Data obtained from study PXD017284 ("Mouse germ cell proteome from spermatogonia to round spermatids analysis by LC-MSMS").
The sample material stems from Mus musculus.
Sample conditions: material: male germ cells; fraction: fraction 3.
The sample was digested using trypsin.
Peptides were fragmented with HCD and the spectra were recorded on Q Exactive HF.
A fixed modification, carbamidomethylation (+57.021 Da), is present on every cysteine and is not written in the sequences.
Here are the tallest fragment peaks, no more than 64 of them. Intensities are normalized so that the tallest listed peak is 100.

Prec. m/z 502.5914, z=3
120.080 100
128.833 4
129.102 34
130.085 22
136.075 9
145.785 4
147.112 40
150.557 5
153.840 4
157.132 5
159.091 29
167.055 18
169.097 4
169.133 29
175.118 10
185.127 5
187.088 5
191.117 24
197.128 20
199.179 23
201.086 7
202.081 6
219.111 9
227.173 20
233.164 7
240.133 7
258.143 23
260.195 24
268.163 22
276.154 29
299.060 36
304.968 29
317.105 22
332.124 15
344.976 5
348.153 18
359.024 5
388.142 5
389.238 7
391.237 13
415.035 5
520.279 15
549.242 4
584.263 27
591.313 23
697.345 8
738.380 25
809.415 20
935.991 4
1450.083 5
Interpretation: SNDPVALAFAEMLK - very high
Modified residues: none; Formula: C67H108N16O21S; Calculated mass: 1504.7596 Da; Intensity explained: 64%; Bond coverage: 10 of 13; Source protein: Tropomodulin-2 (Tmod2, Q9JKK7); Location: 238-251; Precursor neutral mass: 1504.752 Da; Residues whose order the peaks leave open: S1-N2, P4-A6
Peak assignments: 120.080 imm. F | 129.102 y(1)-H2O+ | 130.085 y(1)-NH3+ | 147.112 y(1)+ | 157.132 int(AL-CO) | 169.133 int(PV-CO) | 185.127 int(AL) | 191.117 int(AF-CO) | 197.128 int(PV) | 201.086 int(AE) | 202.081 b(2)+ | 219.111 int(AF) | 260.195 y(2)+ | 268.163 int(PVA) | 317.105 b(3)+ | 332.124 int(AEM) | 348.153 int(FAE) | 391.237 y(3)+ | 520.279 y(4)+ | 584.263 b(6)+ | 591.313 y(5)+ | 697.345 b(7)+ | 738.380 y(6)+ | 809.415 y(7)+